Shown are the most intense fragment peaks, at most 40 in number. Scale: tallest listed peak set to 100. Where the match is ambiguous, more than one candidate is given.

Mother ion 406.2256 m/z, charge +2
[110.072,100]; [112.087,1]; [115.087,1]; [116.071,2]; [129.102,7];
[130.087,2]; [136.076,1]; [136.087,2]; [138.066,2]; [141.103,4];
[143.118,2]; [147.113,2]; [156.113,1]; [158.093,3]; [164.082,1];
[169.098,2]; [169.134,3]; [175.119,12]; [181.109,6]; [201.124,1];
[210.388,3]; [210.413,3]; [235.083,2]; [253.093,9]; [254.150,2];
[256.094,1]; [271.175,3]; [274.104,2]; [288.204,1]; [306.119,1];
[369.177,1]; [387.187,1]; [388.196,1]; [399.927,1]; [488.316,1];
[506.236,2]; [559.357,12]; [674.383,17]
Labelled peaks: 110.072: imm. H, 112.087: imm. R-NH3, 158.093: y1-NH3, 175.119: y1, 201.124: SL internal, 235.083: b2-H2O, 253.093: b2, 256.094: DAS-H2O internal, 271.175: y2-NH3, 274.104: DAS internal, 288.204: y2, 306.119: b3-H2O, 387.187: DASL internal, 488.316: y4, 506.236: b5-H2O, 559.357: y5, 674.383: y6
Best hit: HDASLLR
P(correct): 0.99
Chemical formula: C34H58N12O11
Error: +2.3 ppm
Bond coverage: 5 of 6
Protein's organism: Cupriavidus necator
Observed mass: 810.437 Da
Order not shown by the fragments: S4-L5

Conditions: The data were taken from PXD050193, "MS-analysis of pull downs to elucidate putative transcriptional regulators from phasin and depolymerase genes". The sample under study is from Cupriavidus necator H16. Protein cleavage by trypsin. The instrument in this experiment was Q Exactive HF. Multiply charged fragments may be listed at their singly charged m/z, since the data were charge-deconvoluted.